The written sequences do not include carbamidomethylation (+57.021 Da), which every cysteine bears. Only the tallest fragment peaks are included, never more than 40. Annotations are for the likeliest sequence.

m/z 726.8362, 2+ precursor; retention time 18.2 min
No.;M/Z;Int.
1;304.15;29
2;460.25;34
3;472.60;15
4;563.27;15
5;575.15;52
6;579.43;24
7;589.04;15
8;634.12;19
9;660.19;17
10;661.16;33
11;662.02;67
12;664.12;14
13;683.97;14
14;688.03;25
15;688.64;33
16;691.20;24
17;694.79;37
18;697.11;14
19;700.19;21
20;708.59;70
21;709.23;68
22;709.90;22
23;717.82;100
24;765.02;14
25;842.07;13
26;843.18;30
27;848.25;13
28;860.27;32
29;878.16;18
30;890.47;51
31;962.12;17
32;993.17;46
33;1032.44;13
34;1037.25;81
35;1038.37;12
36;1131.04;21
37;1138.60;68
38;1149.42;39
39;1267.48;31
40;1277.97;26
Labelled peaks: 304.15 y2 +ER, 460.25 y4 +GV, 575.15 y5 +D, 688.03 y6 +L, 890.47 y8 +TT, 1037.25 y9 +M(ox), 1138.60 y10 +T, 1267.48 y11 +E, 634.12 y11++, 691.20 y12++ +N, 563.27 b5, 664.12 b6 +T, 765.02 b7 +T, 878.16 b8 +L, 993.17 b9 +D, 1149.42 b11 +GV, 860.27 b8-H2O, 1032.44 b10-H2O, 717.82 parent-H2O++, 1038.37 y9 isotope
Interpretation: ANETM(ox)TTLDGVER
P(correct): 99%
PTMs: oxidation on M5 | Monoisotopic mass: 1451.6562 Da | Bond coverage: 10 of 12 | Source protein: Phenylalanine--tRNA ligase beta subunit (pheT, A0A2T5IKM8) | Location: 292-304

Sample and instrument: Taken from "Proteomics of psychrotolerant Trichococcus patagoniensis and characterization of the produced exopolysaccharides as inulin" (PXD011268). The origin of the sample is Trichococcus patagoniensis. Experimental condition: strain: DSM 18806T; material: cells; treatment: growth at 30 °C; extract: French press lysate, in-gel tryptic digest; fraction: gel slice a. Enzyme: trypsin. The instrument in this experiment was LTQ Orbitrap; ions were fragmented by CID. Fragment tolerance: 0.5 m/z.